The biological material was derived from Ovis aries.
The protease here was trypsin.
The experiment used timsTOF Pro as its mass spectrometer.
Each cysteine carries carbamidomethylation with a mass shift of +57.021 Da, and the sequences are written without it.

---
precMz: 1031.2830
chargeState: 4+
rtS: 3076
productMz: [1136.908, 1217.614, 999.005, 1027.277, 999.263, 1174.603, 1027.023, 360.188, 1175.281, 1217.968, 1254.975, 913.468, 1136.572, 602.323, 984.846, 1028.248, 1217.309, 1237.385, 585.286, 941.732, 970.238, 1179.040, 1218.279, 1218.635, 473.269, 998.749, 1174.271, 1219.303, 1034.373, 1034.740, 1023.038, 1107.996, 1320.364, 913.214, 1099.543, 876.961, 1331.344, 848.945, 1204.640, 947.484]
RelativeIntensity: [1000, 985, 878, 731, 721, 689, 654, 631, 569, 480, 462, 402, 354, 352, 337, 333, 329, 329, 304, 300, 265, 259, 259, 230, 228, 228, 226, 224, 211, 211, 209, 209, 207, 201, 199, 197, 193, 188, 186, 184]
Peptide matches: {"LEKTIDDLEETLASAKEENVEIHQTLDQTLLELNNL": "60%"}
Annotated peaks: [(360.188, "y3"), (473.269, "y4"), (585.286, "y5-NH3"), (602.323, "y5"), (947.484, "y16 2+"), (1027.023, "precursor-NH3 4+"), (1027.277, "precursor-NH3 4+ iso1"), (1136.572, "b30 3+"), (1136.908, "b30 3+ iso1"), (1174.271, "b31 3+"), (1174.603, "y20-NH3 2+"), (1217.614, "y32 3+"), (1254.975, "b33 3+")]